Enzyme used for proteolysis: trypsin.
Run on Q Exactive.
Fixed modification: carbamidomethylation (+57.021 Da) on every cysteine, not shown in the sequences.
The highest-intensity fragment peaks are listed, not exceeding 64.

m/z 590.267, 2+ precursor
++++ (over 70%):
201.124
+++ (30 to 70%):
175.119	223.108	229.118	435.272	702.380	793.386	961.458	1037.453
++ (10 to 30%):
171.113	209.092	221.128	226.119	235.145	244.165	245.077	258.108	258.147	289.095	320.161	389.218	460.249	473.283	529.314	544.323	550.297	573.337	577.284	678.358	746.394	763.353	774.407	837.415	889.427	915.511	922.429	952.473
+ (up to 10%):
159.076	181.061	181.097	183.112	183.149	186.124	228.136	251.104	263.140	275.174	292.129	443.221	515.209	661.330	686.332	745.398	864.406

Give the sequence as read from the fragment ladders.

The uncharged mass of the precursor at m/z 590.267 (2+) is 1178.519 Da.

The y series is read from the C-terminus and starts from water plus a proton (19.018):
y1 175.119: +156.101 = R
y3 435.272: +260.153 = a mass that would fit F + L/I
y4 550.297: +115.025 = D
y5 678.358: +128.061 = Q
y6 793.386: +115.028 = D
y7 922.429: +129.043 = E
y8 1037.453: +115.024 = D
Whole peptide (MH+) minus the last y ion: 142.07 = possibly A + A

Partial sequence: {142.07}DEDQD{260.153}R.

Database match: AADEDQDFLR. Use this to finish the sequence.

AA weighs 142.074, for the gap of 142.07.
FL weighs 260.152, for the gap of 260.153.
Whole peptide: calculated 1178.520 Da, measured 1178.519.

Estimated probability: 0.99
Ions assigned: 175.119 y1; 258.108 b3; 435.272 y3; 550.297 y4; 661.330 y5-NH3; 678.358 y5; 793.386 y6; 922.429 y7; 1037.453 y8